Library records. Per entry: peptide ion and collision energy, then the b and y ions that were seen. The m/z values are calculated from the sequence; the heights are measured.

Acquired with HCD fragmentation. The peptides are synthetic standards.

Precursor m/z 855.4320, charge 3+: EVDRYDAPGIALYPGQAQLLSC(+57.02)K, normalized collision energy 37
(147.11, 90) y1+
(229.12, 20) b2+
(307.14, 210) y2+
(394.18, 450) y3+
(473.72, 40) b8++
(500.25, 60) b4+
(502.23, 190) b9++
(507.26, 240) y4+
(551.29, 320) y10++
(558.77, 250) b10++
(594.29, 130) b11++
(620.34, 250) y5+
(632.82, 30) y11++
(732.36, 30) b13++
(748.40, 120) y6+
(778.34, 490) b6+
(819.44, 200) y7+
(849.37, 480) b7+
(947.50, 60) y8+
(1003.45, 999) b9+
(1101.57, 869) y10+
(1116.53, 230) b10+
(1187.57, 579) b11+
(1264.64, 90) y11+
(1300.65, 260) b12+
(1377.72, 10) y12+
(1448.76, 10) y13+
(1463.72, 100) b13+

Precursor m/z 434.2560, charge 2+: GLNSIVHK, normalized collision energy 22
(147.11, 200) y1+
(171.11, 440) b2+
(284.17, 170) y2+
(285.16, 80) b3+
(349.20, 500) y6++
(372.19, 50) b4+
(383.24, 170) y3+
(405.75, 120) y7++
(485.27, 40) b5+
(496.32, 130) y4+
(583.36, 340) y5+
(697.40, 999) y6+
(721.40, 130) b7+

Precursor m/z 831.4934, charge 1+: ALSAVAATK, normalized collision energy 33
(185.13, 240) b2+
(248.16, 549) y2+
(272.16, 370) b3+
(319.20, 609) y3+
(343.20, 899) b4+
(390.23, 999) y4+
(442.27, 529) b5+
(489.30, 440) y5+
(513.30, 529) b6+
(560.34, 210) y6+
(647.37, 410) y7+

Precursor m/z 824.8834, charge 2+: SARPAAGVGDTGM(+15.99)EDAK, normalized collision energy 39
(147.11, 440) y1+
(159.08, 110) b2+
(218.15, 679) y2+
(315.18, 450) b3+
(333.18, 320) y3+
(355.70, 60) b8++
(462.22, 170) y4+
(492.25, 80) b11++
(554.30, 150) b6+
(611.33, 210) b7+
(710.39, 280) b8+
(767.42, 100) b9+
(882.44, 999) b10+
(983.49, 100) b11+
(1040.51, 320) b12+
(1166.50, 60) y12+

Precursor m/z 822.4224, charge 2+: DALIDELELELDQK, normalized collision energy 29
(147.11, 60) y1+
(187.07, 400) b2+
(275.17, 160) y2+
(300.16, 999) b3+
(390.20, 230) y3+
(413.24, 130) b4+
(503.28, 250) y4+
(528.27, 40) b5+
(632.33, 240) y5+
(657.31, 130) b6+
(745.41, 300) y6+
(770.39, 60) b7+
(874.45, 350) y7+
(899.44, 70) b8+
(987.54, 280) y8+
(1012.52, 30) b9+
(1116.58, 210) y9+
(1141.56, 20) b10+
(1231.61, 959) y10+
(1344.69, 360) y11+
(1457.77, 30) y12+

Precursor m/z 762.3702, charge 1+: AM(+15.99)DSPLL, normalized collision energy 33
(219.08, 360) b2+
(245.19, 160) y2+
(334.11, 220) b3+
(342.24, 999) y3+
(421.14, 470) b4+
(429.27, 120) y4+
(518.19, 140) b5+
(631.28, 120) b6+

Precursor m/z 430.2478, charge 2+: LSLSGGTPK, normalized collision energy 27
(147.11, 20) y1+
(201.12, 460) b2+
(244.17, 230) y2+
(330.19, 100) y7++
(345.21, 10) y3+
(401.24, 20) b4+
(402.23, 20) y4+
(459.26, 230) y5+
(546.29, 869) y6+
(659.37, 969) y7+
(746.40, 999) y8+

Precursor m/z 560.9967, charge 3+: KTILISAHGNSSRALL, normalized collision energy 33
(132.10, 259) y1+
(230.15, 259) b2+
(245.19, 74) y2+
(343.23, 111) b3+
(432.77, 111) b8++
(456.32, 74) b4+
(461.28, 74) b9++
(477.76, 999) y9++
(513.28, 185) y10++
(556.79, 703) y11++
(559.36, 74) y5+
(561.82, 74) b11++
(605.33, 74) b12++
(613.34, 703) y12++
(646.39, 185) y6+
(669.88, 740) y13++
(726.42, 666) y14++
(760.43, 222) y7+
(776.94, 666) y15++
(817.45, 999) y8+
(954.51, 370) y9+
(1025.55, 148) y10+
(1112.58, 296) y11+